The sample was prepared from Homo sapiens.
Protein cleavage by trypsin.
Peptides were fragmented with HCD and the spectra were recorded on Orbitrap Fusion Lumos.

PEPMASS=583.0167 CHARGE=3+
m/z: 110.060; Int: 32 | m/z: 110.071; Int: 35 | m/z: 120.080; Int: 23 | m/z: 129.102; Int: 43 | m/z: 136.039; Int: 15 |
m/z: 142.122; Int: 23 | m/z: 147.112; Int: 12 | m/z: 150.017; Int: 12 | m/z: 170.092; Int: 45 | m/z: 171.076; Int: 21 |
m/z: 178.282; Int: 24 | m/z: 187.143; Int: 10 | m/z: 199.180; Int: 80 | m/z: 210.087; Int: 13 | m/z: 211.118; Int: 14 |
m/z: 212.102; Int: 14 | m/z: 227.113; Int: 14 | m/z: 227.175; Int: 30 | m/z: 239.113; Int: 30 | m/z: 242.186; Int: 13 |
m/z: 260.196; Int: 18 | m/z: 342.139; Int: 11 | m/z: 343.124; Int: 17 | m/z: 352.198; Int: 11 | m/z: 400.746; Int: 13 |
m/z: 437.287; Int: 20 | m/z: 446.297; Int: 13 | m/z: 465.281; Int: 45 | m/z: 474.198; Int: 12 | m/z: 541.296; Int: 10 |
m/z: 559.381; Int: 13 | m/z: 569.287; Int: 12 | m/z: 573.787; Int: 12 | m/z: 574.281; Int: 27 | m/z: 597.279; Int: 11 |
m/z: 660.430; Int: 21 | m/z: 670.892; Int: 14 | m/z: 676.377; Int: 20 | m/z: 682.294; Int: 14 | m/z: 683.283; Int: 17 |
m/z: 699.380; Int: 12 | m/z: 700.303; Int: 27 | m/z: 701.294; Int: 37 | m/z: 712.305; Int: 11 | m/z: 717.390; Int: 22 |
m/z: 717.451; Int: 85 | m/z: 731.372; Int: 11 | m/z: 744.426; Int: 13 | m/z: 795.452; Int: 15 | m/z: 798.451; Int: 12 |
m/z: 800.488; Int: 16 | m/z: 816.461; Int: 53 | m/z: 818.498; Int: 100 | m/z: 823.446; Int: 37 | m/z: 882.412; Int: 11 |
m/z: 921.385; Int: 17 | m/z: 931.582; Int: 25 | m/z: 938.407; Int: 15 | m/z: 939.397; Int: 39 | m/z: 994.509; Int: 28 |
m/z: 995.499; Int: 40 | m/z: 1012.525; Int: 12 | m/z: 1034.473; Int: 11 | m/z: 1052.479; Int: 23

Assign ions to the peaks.
mz,ion
120.080,imm. F
129.102,y1-H2O
147.112,y1
242.186,b2
260.196,y2
400.746,y8-H2O 2+
446.297,y4
465.281,b9 2+
541.296,PSGSVL internal
559.381,y5
660.430,y6
670.892,y14-H2O 2+
699.380,b7-H2O
717.390,b7
717.451,y7
744.426,b15 2+
798.451,b8-H2O
800.488,y8-H2O
816.461,b8
818.498,y8
931.582,y9

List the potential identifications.
LKFPSGSVLTGTLSVLK
Match probability: 99%
Alternative assignments: -